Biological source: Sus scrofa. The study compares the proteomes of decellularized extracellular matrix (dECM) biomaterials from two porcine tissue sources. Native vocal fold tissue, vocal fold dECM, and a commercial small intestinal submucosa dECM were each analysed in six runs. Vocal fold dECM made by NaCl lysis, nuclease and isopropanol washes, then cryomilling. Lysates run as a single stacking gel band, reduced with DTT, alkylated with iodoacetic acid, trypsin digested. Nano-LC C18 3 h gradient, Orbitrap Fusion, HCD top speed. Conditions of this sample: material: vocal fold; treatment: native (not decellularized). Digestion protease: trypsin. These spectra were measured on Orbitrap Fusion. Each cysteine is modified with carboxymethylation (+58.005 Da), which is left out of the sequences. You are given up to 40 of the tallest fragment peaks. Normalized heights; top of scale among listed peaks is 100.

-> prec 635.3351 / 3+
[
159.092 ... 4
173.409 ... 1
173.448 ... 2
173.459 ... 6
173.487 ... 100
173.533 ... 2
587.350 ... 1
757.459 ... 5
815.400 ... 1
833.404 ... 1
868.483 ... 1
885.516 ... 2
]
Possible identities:
1. QAYVEELWQGLQQALK (0.90)
Mods: none | Calculated monoisotopic mass: 1902.9840 Da | Intensity explained: 12% | Neutral mass: 1902.983 Da | Residues the ladder does not order: Q1-L7, G10-L11, Q12-K16
Fragment matches: {"159.092": "Imm-W", "587.350": "y5+", "757.459": "y7+", "815.400": "b7-H2O+", "833.404": "b7+", "868.483": "y8-NH3+", "885.516": "y8+"}